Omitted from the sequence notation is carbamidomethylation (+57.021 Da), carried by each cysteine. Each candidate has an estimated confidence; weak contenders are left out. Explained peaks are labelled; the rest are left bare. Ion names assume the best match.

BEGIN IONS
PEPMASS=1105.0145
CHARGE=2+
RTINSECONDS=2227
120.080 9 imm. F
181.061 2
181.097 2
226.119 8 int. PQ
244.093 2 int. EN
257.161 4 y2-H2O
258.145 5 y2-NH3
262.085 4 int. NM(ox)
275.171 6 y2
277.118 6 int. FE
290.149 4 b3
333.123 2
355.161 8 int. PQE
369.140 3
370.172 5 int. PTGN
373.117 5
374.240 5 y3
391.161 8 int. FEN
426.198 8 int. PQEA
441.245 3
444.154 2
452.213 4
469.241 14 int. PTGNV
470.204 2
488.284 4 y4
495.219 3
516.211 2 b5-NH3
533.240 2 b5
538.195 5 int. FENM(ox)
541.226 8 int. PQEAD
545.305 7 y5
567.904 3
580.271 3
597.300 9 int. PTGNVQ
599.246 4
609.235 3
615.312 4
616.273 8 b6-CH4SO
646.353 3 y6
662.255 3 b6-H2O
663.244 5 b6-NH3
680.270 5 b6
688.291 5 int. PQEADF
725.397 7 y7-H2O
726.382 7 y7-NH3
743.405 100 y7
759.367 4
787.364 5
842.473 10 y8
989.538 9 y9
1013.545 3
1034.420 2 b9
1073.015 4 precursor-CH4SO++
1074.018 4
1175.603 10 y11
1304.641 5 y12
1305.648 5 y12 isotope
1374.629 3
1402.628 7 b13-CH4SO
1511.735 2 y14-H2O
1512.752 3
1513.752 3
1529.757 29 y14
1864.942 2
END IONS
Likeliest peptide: AAFENM(ox)PQEADFVPTGNVQK (99%)
Modified residues: oxidation on M6
Chemical formula: C96H145N25O33S
Theoretical neutral mass: 2208.0157 Da
Cleavages seen: 13 of 19
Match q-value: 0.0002
Measured neutral mass: 2208.014 Da

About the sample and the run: The material is from Prevotella intermedia ATCC 25611 = DSM 20706. The sample: strain: ATCC 25611. The proteins were cleaved with trypsin. MS/MS acquired on Orbitrap Fusion Lumos.